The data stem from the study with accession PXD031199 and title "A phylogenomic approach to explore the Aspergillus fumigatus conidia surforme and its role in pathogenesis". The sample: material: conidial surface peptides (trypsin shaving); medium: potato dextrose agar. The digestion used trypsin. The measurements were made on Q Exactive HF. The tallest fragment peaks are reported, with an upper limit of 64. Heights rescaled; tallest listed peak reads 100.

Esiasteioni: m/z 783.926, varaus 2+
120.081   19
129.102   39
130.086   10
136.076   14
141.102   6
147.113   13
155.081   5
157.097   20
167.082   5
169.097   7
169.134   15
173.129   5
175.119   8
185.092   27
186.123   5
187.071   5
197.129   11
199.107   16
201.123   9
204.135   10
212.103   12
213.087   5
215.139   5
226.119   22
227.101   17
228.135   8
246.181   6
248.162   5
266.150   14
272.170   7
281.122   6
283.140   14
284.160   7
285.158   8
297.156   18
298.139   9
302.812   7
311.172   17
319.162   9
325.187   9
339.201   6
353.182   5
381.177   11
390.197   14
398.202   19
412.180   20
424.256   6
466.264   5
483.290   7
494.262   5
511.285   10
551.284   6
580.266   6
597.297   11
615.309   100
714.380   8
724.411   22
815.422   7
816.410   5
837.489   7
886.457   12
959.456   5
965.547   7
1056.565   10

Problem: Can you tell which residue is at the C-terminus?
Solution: Lysine (K).

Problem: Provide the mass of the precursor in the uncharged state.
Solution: 1565.837 Da, from (m/z − 1.00728) × 2.

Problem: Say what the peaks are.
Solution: y1 (147.113); y2 (204.135); y3 (319.162); y4 (390.197); y6 (615.309); y7 (714.380); y8 (815.422); y9 (886.457); y11 (1056.565); b2 (185.092); b3 (284.160); b4 (398.202); b5 (511.285); y1-H2O (129.102); y1-NH3 (130.086); y2-H2O (186.123); y6-H2O (597.297); b2-H2O (167.082); b3-H2O (266.150); b4-NH3 (381.177); b5-NH3 (494.262); b6-NH3 (551.284); a2 (157.097); a5 (483.290); PV-CO internal (169.134); TV-CO internal (173.129); AD internal (187.071); PV internal (197.129); TV internal (201.123); PQ internal (226.119); NL internal (228.135); NLG internal (285.158); PQA internal (297.156); PVN internal (311.172); VPQ internal (325.187); PQAD internal (412.180); PVNL internal (424.256)

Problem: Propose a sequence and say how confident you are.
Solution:
- SPVNLGLATVPQADGK (0.99)